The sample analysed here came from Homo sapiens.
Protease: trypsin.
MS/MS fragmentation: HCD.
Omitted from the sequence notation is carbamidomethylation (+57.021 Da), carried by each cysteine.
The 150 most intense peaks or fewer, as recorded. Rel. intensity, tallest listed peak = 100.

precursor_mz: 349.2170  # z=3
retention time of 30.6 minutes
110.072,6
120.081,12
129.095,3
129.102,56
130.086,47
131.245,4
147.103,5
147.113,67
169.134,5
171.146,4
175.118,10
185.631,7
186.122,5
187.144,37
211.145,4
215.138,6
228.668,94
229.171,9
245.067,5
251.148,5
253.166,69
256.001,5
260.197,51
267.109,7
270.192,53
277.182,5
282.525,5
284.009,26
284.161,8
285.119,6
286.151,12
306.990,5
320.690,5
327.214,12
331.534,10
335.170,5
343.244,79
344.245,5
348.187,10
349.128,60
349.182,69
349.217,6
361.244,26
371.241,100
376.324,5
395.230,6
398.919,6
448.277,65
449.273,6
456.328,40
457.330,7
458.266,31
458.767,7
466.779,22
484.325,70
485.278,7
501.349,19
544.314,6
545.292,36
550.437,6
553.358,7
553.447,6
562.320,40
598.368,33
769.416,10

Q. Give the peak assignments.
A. 129.102: y1-H2O, 130.086: y1-NH3, 147.113: y1, 186.122: b3²⁺, 187.144: internal-TL-CO, 215.138: internal-TL, 253.166: b2-NH3, 260.197: y2, 270.192: b2, 343.244: a3, 344.245: a3+i, 349.217: precursor³⁺, 361.244: y3, 371.241: b3, 448.277: y4, 456.328: a4, 457.330: a4+i, 458.266: y8-NH3²⁺, 458.767: y8-NH3²⁺+i, 466.779: y8²⁺, 484.325: b4, 544.314: y5-H2O, 545.292: y5-NH3, 562.320: y5, 598.368: b5, 769.416: b7-NH3

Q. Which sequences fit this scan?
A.
  IRTLNSTLK (very strong, 99%)